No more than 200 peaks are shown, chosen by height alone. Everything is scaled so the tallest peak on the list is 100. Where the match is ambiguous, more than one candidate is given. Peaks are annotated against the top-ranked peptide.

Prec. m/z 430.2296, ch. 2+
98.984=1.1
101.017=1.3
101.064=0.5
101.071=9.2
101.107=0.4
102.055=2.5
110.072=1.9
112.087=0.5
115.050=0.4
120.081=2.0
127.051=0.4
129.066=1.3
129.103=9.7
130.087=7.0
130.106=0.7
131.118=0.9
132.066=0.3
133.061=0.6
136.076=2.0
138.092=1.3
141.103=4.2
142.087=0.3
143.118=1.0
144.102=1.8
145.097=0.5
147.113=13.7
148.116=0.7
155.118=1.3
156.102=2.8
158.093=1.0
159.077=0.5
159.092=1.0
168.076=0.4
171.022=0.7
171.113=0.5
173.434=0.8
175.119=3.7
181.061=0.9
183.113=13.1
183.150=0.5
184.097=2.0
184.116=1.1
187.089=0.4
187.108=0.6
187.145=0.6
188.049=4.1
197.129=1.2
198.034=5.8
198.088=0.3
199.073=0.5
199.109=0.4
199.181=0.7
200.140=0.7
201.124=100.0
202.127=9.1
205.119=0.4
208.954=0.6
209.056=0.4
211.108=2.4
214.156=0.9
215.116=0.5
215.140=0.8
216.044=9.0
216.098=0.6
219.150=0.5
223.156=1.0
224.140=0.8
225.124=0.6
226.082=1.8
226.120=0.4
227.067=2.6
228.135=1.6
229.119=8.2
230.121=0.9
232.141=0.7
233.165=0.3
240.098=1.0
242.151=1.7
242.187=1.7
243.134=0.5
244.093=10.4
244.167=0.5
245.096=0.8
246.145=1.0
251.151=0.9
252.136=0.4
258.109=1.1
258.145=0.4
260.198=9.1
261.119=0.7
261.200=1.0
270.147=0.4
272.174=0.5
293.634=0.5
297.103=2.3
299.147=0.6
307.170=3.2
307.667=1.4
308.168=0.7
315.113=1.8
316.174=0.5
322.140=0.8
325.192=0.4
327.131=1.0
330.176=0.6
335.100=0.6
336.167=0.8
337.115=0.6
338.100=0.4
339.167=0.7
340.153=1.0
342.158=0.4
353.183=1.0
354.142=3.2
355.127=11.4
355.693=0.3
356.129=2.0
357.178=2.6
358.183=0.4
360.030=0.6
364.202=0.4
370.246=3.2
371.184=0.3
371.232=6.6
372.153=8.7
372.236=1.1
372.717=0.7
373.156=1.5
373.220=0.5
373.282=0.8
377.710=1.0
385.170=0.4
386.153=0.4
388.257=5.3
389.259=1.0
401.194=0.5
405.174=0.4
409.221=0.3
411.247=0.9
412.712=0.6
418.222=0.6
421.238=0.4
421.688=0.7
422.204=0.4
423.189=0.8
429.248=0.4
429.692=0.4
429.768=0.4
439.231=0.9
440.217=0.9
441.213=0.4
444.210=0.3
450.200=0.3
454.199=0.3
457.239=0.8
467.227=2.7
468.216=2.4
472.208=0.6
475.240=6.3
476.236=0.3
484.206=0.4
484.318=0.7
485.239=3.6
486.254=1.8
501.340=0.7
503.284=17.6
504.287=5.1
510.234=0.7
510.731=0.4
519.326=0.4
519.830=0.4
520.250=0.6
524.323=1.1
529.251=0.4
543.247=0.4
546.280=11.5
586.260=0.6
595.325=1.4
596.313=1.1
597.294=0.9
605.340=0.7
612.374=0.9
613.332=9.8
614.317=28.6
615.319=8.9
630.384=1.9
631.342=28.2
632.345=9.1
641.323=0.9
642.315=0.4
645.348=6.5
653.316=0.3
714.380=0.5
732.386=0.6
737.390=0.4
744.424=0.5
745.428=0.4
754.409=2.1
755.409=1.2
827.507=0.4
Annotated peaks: Imm-Q = 101.071, Imm-K = 101.107, y1-H2O = 129.103, y1-NH3 = 130.087, y1-H2O 13C = 130.106, y1 = 147.113, y1 13C = 148.116, a2 = 201.124, a2 13C = 202.127, b2-H2O = 211.108, internal-LQ-CO = 214.156, internal-QD-CO = 216.098, b2 = 229.119, b2 13C = 230.121, internal-LQ = 242.151, y2-H2O = 242.187, internal-QD = 244.093, internal-QD 13C = 245.096, y2 = 260.198, y2 13C = 261.200, y5-H2O²⁺ = 307.170, y5-H2O²⁺ 13C = 307.667, y5-H2O²⁺ 13C2 = 308.168, y5²⁺ = 316.174, b3-H2O = 339.167, b3-NH3 = 340.153, b3 = 357.178, b3 13C = 358.183, y6-NH3²⁺ = 364.202, y3-H2O = 370.246, y3-NH3 = 371.232, internal-QDQ = 372.153, y3-NH3 13C = 372.236, y6²⁺ = 372.717, internal-QDQ 13C = 373.156, y6²⁺ 13C = 373.220, y3 = 388.257, y3 13C = 389.259, a4 = 444.210, b4-H2O = 454.199, b4 = 472.208, internal-LQDQ = 485.239, y4-NH3 = 486.254, y4 = 503.284, y4 13C = 504.287, y5-H2O = 613.332, y5-NH3 = 614.317, y5-NH3 13C = 615.319, y5 = 631.342, y5 13C = 632.345, y6 = 744.424, y6 13C = 745.428
Candidate: DLQDQLK [secure]
PTMs: none | Molecular formula: C36H62N10O14 | Mass error: -0.1 ppm | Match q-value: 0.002 | Neutral mass: 858.445 Da

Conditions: Sample from Mus musculus. The sample: material: placental extracellular vesicles; time: embryonic day 10.5; extract: size exclusion chromatography EVs, gel band. Digested with trypsin. The measurements were made on Orbitrap Fusion.